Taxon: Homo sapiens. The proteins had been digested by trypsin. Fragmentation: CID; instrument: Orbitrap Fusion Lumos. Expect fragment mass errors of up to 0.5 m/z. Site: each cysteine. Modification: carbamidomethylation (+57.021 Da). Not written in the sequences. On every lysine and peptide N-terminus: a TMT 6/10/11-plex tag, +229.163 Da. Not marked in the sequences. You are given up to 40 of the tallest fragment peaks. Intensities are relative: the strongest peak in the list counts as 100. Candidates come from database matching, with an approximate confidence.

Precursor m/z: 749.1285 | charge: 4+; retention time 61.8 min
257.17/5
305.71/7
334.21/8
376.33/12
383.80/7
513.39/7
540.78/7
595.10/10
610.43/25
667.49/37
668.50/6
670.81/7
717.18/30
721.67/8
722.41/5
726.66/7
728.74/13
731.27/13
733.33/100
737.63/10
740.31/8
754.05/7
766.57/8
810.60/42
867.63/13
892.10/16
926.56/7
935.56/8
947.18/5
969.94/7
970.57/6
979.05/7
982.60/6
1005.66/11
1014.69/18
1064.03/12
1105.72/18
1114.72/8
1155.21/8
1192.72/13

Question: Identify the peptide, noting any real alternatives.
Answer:
1. QSRPCM(+15.99)EENELYSSAVTVGPHK (confidence 99%)

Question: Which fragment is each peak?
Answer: 810.60: b11++; 667.49: y4; 610.43: y3; 1014.69: b15++; 1105.72: b17-H2O++; 892.10: b12++; 867.63: y6; 1192.72: b19++; 376.33: y1; 1064.03: b16++; 1005.66: b15-H2O++ or b6; 935.56: b13++; 1114.72: b17++; 334.21: y4++; 1155.21: b18-H2O++; 766.57: y5; 926.56: b13-H2O++; 754.05: b10++; 513.39: y2; 969.94: b14-H2O++; 383.80: y5++; 979.05: b14++; 305.71: y3++; 668.50: y4 13C; 257.17: y2++

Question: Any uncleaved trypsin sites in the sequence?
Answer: No missed cleavages.